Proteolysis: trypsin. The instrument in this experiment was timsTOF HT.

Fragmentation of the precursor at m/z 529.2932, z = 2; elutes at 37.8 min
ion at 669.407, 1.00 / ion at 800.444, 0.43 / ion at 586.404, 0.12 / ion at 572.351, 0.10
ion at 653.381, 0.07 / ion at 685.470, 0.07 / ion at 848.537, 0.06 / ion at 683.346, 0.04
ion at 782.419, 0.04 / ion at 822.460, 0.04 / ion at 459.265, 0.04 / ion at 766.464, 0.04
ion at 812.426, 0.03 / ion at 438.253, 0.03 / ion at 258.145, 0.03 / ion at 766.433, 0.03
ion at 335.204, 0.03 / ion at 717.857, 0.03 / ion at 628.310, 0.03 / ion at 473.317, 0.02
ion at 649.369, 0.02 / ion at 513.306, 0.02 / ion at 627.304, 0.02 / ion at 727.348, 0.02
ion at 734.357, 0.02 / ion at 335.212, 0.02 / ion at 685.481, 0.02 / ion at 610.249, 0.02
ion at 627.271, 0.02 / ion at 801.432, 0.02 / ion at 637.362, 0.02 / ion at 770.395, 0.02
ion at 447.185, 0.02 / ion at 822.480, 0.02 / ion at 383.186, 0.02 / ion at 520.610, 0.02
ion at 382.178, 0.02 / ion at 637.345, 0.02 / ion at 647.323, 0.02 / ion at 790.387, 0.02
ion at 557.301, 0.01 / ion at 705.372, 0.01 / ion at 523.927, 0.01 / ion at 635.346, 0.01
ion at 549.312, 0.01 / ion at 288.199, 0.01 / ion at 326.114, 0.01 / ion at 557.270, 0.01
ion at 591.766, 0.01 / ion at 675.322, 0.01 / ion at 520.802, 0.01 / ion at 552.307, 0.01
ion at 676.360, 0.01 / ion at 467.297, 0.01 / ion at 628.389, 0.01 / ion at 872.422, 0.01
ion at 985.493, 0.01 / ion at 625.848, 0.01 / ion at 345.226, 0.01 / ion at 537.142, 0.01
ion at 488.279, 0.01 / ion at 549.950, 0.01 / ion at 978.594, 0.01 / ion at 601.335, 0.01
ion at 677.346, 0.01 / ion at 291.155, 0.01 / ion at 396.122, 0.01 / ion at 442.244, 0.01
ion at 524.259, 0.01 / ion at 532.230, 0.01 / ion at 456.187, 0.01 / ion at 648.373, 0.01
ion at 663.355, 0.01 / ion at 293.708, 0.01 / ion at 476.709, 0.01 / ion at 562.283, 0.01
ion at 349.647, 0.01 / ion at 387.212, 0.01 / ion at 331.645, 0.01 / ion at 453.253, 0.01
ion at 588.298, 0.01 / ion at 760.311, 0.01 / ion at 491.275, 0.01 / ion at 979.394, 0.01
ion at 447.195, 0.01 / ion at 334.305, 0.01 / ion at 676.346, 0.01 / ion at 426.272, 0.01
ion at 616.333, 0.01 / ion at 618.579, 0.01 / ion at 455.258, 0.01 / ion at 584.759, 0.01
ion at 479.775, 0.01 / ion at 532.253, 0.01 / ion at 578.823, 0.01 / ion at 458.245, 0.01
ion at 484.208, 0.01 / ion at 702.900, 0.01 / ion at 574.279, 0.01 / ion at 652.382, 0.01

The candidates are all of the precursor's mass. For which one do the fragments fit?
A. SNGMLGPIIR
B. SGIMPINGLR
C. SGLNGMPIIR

Choose B, SGIMPINGLR.

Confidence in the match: 0.99
Identified fragments:
288.199: y2
345.226: y3
459.265: y4
572.351: y5
669.407: y6
335.204: y6^2+
800.444: y7
258.145: b3
770.395: b8
442.244: y4-17
652.382: y6-17